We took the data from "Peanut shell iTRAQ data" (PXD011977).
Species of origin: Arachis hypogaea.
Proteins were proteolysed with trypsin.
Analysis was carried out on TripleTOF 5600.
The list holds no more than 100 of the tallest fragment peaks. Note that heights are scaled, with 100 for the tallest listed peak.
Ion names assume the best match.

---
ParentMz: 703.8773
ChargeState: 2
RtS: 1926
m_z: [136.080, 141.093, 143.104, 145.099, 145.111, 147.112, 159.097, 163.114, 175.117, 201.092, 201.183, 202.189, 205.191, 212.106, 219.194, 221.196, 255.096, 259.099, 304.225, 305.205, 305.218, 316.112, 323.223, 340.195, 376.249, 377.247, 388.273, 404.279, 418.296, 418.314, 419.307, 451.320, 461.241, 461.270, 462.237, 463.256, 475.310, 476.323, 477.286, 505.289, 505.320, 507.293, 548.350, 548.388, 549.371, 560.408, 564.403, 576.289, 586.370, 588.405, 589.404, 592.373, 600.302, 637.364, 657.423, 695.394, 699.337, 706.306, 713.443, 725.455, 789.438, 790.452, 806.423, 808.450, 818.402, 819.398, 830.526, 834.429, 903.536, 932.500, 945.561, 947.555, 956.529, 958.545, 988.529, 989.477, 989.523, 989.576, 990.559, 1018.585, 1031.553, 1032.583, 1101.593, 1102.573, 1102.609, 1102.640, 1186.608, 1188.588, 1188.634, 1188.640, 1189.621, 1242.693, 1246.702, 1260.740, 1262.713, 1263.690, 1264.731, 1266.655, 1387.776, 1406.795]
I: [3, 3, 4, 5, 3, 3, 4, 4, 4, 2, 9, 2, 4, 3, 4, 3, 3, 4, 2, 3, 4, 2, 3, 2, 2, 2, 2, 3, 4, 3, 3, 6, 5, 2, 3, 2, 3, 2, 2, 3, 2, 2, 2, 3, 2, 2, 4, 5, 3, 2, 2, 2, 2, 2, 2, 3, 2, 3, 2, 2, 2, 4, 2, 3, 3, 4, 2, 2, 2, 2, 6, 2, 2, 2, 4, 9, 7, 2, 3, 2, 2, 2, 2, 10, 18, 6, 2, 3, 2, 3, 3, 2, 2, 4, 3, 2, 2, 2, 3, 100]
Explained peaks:
989.477  y9
945.561  b6
819.398  y7
175.117  y1
418.296  b1
475.310  b2
462.237  y4
695.394  p-NH3++
706.306  y6
588.405  b3
560.408  a3
830.526  b5
Matches:
  (itraq8)-LGIIEDATN(deam)R 50%
Observed mass: 1405.740 Da